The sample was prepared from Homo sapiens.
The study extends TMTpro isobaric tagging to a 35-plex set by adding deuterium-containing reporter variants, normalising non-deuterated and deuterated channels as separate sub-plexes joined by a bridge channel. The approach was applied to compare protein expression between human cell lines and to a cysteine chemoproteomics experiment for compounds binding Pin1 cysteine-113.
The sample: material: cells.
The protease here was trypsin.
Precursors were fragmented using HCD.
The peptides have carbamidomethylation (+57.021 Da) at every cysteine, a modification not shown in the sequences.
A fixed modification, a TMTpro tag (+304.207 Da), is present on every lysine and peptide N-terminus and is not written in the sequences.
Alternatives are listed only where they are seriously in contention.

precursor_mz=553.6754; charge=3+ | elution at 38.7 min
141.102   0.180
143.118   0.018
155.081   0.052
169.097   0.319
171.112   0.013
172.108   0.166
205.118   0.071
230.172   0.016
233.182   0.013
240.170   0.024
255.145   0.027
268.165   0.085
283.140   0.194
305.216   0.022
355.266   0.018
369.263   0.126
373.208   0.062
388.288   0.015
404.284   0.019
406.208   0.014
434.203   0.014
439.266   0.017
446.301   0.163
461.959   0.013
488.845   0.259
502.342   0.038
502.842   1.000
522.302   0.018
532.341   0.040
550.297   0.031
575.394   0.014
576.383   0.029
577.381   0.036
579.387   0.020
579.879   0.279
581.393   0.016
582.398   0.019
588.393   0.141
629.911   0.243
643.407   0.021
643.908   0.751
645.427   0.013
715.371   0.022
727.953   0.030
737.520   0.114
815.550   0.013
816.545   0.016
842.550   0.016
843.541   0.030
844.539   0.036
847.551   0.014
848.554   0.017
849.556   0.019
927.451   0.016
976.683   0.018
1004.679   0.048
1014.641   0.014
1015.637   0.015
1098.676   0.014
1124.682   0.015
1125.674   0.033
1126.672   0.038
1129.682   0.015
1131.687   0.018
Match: KPGLPGQPAVS
Certainty: 99%
Runners-up: none
Mods: only the fixed ones; Chemical formula: C63[13C]14H129N15[15N]4O20; Monoisotopic mass: 1658.0012 Da; Error: +1.9 ppm; Backbone bonds with an ion: 6 of 10; Taxon: Homo sapiens
Peak assignments: 205.118 [y2], 373.208 [y4], 737.520 [b1], 369.263 [b1(2+)], 446.301 [b3(2+)], 1004.679 [b4], 502.842 [b4(2+)], 579.879 [b6(2+)], 643.908 [b7(2+)], 727.953 [b9(2+)], 976.683 [a4], 141.102 [internal PA-CO], 143.118 [internal GL-CO], 155.081 [internal PG], 169.097 [internal PA], 171.112 [internal GL], 268.165 [internal PGL], 283.140 [internal PGQ], 550.297 [internal PGLPGQ], 305.216 [cleaved tag]